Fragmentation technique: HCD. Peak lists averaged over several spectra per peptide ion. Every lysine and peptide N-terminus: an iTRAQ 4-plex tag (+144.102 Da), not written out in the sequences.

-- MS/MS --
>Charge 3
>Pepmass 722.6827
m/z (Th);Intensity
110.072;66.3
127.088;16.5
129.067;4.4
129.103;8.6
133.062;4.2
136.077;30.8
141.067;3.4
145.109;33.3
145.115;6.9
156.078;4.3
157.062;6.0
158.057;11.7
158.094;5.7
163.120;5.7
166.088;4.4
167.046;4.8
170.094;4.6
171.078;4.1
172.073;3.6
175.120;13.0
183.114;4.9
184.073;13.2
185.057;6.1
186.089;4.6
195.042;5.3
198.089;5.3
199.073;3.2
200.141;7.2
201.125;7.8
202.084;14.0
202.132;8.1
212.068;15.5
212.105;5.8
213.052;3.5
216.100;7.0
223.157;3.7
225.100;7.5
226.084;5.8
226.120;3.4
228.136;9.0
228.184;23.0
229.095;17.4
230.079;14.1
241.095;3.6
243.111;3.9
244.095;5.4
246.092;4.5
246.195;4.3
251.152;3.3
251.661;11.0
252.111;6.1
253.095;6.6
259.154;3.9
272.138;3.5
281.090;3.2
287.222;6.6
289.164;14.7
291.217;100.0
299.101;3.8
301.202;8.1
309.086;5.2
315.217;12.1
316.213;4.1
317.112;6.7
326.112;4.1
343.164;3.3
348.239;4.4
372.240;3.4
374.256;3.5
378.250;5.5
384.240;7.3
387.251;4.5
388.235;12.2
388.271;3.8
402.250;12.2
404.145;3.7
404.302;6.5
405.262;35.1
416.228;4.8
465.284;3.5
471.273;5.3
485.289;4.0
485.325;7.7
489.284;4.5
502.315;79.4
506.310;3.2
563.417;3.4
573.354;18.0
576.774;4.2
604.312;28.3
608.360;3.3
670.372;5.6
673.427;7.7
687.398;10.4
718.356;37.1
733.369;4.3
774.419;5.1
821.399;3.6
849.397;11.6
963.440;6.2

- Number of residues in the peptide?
  Its length is 18 residues.

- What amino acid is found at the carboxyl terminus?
  Lysine, i.e. K.

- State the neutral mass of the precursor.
  2165.026 Da = 3 × (m/z − 1.00728).

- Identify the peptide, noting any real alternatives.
  GLSSDNMNSSNDLNAPNK
Posterior probability: 99%

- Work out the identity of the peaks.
  y1 (291.22), y3 (502.32), b6 (718.36), y2 (405.26), whole tag (145.11), b5 (604.31), y4 (573.35), internal-DN (230.08), internal-NS (202.08), internal-NS-H2O (184.07), b3 (402.25), y2-NH3 (388.24), b2 (315.22), b7 (849.40), y3++ (251.66), y5 (687.40), internal-LN (228.14), b1 (202.13), internal-LS (201.13), b3-H2O (384.24), internal-LN-CO (200.14), internal-SDN (317.11), a2 (287.22), b8 (963.44), internal-PN (212.11), internal-NA-CO (158.09), y5-NH3 (670.37), b4-H2O (471.27), internal-LS-H2O (183.11), internal-NA (186.09), internal-NM (246.09), b4 (489.28), y2-H2O (387.25), y3-NH3 (485.29), internal-SDN-H2O (299.10), internal-SSDN (404.15), a7 (821.40), a3 (374.26), internal-NDL (343.16)

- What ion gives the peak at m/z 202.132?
  The annotation at m/z 202.132 is b1, which stands for the first residue (G), charge 1+.

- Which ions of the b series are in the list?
  b1, b2, b3, b4, b5, b6, b7 and b8.

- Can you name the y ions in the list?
  y1, y2, y3, y4 and y5.